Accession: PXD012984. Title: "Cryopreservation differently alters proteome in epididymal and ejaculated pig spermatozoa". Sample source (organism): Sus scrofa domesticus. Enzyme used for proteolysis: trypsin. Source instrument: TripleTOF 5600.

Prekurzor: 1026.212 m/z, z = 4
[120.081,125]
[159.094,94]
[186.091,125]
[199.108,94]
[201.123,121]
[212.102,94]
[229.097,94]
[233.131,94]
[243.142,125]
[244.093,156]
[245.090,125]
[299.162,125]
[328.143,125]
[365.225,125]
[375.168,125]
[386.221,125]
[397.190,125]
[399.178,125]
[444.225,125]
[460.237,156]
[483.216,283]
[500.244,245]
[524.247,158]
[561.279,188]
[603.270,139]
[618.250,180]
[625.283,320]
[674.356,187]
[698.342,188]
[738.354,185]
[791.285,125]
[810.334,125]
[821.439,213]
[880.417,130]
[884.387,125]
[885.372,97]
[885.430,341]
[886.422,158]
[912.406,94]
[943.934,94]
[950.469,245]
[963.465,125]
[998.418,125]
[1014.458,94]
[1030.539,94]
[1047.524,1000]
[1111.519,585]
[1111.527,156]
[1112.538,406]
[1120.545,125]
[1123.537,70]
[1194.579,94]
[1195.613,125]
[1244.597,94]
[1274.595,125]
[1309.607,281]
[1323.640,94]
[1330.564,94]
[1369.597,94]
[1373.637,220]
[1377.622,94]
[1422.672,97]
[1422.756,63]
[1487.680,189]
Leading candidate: SLGQNPTEAELQDM[Oxidation]INEVDADGNGTIDFPEFLTMM[Oxidation]AR
ID confidence: about even, 50%
Lower-ranked matches: SLGQNPTEAELQDM[Oxidation]INEVDADGNGTIDFPEFLTM[Oxidation]MAR (about even, 40%)
These differ only in where the modification sits.
Neutral mass: 4100.819 Da
Assigned peaks (best match): 120.081 is immonium F, 201.123 is b2, 244.093 is int. ADG, 375.168 is int. M[Oxidation]IN, 483.216 is b5-NH3, 500.244 is b5, 561.279 is y5-CH4SO, 625.283 is y5, 698.342 is b7, 738.354 is y6, 880.417 is b9-H2O, 885.430 is y7, 950.469 is y8-CH4SO, 1014.458 is y8, 1047.524 is y9-CH4SO, 1111.527 is y9, 1123.537 is b11-NH3, 1373.637 is y11